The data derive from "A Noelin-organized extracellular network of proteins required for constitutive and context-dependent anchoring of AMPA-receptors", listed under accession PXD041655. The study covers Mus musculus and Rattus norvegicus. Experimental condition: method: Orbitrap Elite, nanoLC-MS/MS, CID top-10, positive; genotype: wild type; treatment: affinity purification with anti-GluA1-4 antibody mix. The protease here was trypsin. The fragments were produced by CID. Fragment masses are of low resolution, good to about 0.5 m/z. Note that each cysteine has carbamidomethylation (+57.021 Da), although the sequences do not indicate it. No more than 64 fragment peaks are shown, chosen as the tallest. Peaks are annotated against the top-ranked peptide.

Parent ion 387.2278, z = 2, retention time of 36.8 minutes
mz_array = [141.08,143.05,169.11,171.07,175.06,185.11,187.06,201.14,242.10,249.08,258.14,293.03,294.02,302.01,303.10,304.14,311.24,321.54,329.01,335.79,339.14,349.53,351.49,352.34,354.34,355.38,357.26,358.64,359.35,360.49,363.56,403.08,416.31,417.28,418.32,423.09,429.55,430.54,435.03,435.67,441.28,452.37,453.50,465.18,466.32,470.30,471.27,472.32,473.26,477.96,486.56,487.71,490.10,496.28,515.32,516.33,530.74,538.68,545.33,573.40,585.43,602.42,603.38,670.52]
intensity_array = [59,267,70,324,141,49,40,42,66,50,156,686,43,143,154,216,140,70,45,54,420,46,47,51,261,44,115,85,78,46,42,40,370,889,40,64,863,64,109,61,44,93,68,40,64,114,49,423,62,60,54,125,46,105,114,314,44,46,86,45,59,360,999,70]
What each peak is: y1 +R 175.06; y2 +E 304.14; y3 +I 417.28; y4 +V 516.33; y5 +S 603.38; b2 +AV 171.07; b3 +S 258.14; b4 +V 357.26; b5 +I 470.30; y5-H2O 585.43; b5-H2O 452.37; a2 143.05; y3 iso1 418.32; b5 iso1 471.27
ID: AVSVIER
Probability: 99%
PTMs: none
Calculated monoisotopic mass: 772.4443 Da
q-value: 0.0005
Neutral mass: 772.441 Da
Stretches of unproven order: A1-V2